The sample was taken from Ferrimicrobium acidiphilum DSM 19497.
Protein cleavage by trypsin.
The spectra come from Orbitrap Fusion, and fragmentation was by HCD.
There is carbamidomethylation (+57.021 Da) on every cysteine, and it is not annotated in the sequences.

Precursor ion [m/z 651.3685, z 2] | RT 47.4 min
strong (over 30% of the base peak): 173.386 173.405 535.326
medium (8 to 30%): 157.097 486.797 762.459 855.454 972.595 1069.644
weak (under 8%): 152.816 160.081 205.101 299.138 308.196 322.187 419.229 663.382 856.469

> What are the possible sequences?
{"TMPPLVVLEFR": 0.99}

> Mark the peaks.
205.101 [a2]; 308.196 [int(PPL)]; 322.187 [y2]; 486.797 [y8++]; 535.326 [y9++]; 663.382 [y5]; 762.459 [y6]; 972.595 [y8]; 1069.644 [y9]